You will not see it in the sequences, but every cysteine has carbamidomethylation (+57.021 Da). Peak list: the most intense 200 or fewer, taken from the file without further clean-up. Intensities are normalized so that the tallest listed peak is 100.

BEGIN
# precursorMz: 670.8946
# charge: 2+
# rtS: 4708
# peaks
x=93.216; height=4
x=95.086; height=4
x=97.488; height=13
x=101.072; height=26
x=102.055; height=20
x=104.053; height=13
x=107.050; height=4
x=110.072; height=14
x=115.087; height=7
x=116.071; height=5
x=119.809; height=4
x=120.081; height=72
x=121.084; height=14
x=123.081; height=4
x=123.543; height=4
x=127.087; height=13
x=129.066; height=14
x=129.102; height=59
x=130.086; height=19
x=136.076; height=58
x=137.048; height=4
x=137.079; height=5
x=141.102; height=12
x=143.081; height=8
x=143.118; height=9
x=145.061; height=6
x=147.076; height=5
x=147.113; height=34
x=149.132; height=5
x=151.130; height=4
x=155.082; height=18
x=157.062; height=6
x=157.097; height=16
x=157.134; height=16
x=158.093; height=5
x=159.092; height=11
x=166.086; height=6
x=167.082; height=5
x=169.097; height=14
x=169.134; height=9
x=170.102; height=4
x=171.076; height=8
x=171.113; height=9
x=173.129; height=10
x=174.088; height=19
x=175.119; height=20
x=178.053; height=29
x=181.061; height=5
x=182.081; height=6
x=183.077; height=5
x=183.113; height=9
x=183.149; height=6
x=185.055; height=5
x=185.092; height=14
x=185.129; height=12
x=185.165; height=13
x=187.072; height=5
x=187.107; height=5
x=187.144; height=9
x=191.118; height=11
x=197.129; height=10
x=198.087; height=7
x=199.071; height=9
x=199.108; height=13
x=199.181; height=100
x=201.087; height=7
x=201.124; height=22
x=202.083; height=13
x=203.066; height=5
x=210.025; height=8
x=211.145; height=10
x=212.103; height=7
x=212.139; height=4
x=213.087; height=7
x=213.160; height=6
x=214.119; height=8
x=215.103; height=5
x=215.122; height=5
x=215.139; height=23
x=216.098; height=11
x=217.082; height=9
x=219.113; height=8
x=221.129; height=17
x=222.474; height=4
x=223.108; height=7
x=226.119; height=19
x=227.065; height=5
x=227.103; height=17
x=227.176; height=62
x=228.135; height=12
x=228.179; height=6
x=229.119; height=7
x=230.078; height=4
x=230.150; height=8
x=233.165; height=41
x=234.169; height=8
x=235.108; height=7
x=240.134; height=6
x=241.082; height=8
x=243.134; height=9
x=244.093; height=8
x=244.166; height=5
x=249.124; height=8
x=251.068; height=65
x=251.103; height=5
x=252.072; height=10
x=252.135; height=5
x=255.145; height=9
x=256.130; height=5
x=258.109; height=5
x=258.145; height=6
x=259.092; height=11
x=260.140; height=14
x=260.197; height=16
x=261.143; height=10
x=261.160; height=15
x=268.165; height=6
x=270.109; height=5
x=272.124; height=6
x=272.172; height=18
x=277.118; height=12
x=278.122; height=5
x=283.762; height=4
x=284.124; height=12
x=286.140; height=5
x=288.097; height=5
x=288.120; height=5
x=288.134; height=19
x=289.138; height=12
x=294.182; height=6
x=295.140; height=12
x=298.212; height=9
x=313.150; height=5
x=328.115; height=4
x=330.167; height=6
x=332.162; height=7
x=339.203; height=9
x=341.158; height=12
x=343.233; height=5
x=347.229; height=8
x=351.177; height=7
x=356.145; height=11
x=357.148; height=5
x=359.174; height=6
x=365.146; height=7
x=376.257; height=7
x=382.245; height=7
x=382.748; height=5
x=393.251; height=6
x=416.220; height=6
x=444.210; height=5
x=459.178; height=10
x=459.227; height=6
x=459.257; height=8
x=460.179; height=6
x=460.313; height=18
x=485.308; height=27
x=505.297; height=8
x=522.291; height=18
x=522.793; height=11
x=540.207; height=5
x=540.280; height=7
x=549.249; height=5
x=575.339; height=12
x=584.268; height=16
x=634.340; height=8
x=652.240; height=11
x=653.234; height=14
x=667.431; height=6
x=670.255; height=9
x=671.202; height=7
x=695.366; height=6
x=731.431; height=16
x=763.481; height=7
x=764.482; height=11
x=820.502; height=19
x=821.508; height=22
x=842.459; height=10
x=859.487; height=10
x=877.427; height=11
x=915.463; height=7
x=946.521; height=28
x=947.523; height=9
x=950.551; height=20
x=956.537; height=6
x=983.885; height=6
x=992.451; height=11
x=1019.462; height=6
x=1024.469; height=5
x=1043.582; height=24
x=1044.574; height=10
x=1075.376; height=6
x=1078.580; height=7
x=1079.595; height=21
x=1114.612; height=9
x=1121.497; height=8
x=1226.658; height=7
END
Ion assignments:
101.072	immonium Q
129.102	y1-H2O
130.086	y1-NH3
147.113	y1
199.181	a2
227.176	b2
228.179	b2 M+1
256.130	int(APS)
260.197	y2
272.124	int(GVD)
295.140	int(PSQ-H2O)
298.212	b3
313.150	int(PSQ)
347.229	y3
460.313	y4
522.291	y10^2
522.793	y10^2 M+1
575.339	y5
584.268	int(PSQGVD)
731.431	y7
842.459	y8-NH3
859.487	y8
946.521	y9
947.523	y9 M+1
1043.582	y10
1114.612	y11
Interpretation: LIAPSQGVDLSLK, confident, 99%
Chemical formula: C60H105N15O19; Monoisotopic mass: 1339.7711 Da; Mass error: +2.6 ppm; Matched intensity: 24%; Cleavages seen: 10 of 12; Observed mass: 1339.775 Da; Residues whose order the peaks leave open: G7-V8

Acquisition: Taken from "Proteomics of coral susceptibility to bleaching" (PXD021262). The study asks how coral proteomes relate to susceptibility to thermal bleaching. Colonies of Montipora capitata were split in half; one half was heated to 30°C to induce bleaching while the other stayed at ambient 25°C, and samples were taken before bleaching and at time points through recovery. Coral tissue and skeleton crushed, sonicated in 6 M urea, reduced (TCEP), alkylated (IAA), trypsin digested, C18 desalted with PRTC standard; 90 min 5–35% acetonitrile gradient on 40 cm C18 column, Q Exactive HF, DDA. Experimental condition: organism: Montipora capitata; material: coral tissue and skeletal matrix. enzyme=trypsin. The spectra were recorded with HCD fragmentation.